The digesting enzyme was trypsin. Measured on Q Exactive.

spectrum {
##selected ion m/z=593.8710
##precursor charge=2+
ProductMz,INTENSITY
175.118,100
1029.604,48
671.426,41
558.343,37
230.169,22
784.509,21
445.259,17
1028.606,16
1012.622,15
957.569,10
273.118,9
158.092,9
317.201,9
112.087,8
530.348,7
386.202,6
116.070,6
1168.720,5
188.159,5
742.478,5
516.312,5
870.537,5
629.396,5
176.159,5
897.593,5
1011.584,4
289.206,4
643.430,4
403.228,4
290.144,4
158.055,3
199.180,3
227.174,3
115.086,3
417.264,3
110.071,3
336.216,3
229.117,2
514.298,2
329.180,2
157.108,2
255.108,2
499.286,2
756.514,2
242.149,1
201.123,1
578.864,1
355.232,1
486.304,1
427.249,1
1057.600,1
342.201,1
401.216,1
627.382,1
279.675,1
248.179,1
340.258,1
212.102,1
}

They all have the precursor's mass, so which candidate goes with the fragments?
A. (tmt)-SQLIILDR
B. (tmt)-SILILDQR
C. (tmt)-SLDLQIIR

Result: A, (tmt)-SQLIILDR.

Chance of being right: 0.99
Matched peaks: 175.12 -> y1, 290.14 -> y2, 403.23 -> y3, 516.31 -> y4, 629.40 -> y5, 742.48 -> y6, 870.54 -> y7, 317.20 -> b1, 445.26 -> b2, 558.34 -> b3, 671.43 -> b4, 784.51 -> b5, 897.59 -> b6, 1012.62 -> b7, 157.11 -> y1-H2O, 158.09 -> y1-NH3, 273.12 -> y2-NH3, 386.20 -> y3-NH3, 499.29 -> y4-NH3, 427.25 -> b2-H2O, 289.21 -> a1, 417.26 -> a2, 530.35 -> a3, 643.43 -> a4, 756.51 -> a5, 199.18 -> int(LI-CO), 201.12 -> int(LD-CO), 227.17 -> int(LI), 229.12 -> int(LD), 242.15 -> int(QL), 340.26 -> int(LII), 342.20 -> int(ILD), 355.23 -> int(QLI), 112.09 -> imm. R-NH3, 230.17 -> whole tag